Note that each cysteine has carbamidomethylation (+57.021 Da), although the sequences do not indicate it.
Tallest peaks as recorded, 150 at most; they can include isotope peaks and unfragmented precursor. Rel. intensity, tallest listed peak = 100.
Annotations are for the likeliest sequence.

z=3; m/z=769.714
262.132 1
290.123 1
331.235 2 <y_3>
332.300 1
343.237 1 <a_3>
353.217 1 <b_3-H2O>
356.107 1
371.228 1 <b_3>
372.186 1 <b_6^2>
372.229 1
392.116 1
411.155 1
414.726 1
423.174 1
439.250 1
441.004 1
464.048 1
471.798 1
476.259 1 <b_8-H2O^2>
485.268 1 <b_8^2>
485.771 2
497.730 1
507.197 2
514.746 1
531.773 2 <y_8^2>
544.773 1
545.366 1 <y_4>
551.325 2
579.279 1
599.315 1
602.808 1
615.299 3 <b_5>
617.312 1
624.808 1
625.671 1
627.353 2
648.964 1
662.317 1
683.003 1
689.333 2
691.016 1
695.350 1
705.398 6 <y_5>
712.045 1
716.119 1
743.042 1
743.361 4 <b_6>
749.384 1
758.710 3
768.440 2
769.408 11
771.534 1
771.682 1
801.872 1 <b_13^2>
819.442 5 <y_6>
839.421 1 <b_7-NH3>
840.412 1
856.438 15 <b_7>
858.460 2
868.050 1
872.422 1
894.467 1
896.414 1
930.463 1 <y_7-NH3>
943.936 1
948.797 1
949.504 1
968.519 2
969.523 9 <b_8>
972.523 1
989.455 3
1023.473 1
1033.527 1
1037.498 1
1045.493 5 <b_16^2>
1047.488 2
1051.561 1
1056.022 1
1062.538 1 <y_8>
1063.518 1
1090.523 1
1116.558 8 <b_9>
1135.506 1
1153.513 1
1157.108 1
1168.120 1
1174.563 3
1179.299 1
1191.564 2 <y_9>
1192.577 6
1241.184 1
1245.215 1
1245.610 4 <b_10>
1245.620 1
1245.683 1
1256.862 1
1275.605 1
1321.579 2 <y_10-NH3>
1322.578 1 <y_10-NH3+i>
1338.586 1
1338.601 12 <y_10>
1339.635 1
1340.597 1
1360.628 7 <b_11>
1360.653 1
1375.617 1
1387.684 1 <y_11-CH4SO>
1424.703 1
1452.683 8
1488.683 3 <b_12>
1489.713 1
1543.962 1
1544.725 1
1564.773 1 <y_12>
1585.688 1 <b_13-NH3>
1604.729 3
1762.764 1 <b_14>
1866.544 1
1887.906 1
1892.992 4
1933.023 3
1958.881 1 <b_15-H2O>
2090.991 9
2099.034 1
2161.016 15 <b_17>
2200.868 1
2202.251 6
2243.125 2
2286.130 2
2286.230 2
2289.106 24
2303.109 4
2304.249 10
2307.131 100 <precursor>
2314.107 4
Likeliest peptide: KLEEDQIIM(ox)EDQNCK(hib)LAK
Estimated confidence: high
Modifications: oxidation on M9 and hydroxyisobutyrylation on K15 | Calculated monoisotopic mass: 2306.1134 Da | Explained intensity: 54% | Backbone bonds with an ion: 14 of 17 | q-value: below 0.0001 | Protein: Myosin-9 (Myh9, Q8VDD5) | Protein positions: 975-992 | Species: Mus musculus | Observed mass: 2306.120 Da

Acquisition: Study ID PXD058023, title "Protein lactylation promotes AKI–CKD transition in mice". Sample organism: Mus musculus. Recorded for this sample: material: kidney. The digest was prepared with trypsin. Acquired on timsTOF Pro. Charge deconvolution was applied to those fragments whose charge was readable.